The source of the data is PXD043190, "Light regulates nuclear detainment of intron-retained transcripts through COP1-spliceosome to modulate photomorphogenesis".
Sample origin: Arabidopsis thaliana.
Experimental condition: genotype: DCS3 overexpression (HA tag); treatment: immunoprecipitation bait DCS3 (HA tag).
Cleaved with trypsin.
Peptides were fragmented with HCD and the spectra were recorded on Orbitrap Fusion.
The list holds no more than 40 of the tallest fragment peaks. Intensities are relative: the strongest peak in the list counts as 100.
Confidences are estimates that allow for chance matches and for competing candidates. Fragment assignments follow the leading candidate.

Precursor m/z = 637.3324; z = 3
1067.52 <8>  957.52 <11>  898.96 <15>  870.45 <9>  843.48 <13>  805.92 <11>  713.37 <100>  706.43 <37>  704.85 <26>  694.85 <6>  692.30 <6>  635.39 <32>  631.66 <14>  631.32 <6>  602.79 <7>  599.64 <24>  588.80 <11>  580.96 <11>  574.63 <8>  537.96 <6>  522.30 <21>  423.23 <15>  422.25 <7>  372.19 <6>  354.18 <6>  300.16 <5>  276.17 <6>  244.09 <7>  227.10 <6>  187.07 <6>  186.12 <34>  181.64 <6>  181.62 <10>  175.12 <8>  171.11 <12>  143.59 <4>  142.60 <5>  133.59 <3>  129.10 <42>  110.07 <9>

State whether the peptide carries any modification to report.
No, there is none to report.

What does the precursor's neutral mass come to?
Using (m/z − 1.00728) × 3, the mass is 1908.975 Da.

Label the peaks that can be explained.
175.12: y1, 276.17: y2, 423.23: y3, 522.30: y4, 635.39: y5, 706.43: y6, 843.48: y7, 422.25: y7^2+, 957.52: y8, 713.37: y12^2+, 805.92: y14^2+, 870.45: y15^2+, 898.96: y16^2+, 599.64: y16^3+, 171.11: b2, 300.16: b3, 1067.52: b10, 602.79: b11^2+, 694.85: b13^2+, 704.85: y12-NH3^2+, 631.32: p-H2O^3+, 631.66: p-NH3^3+, 186.12: internal GK, 187.07: internal GE, 227.10: internal PE, 244.09: internal EN, 372.19: internal GEGK, 110.07: immonium H

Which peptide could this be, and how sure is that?
LGEGKPENQNHAIVFTR (85%); or IGEGKPENQNHAIVFTR (10%)
The I/L forms fit the peaks equally well.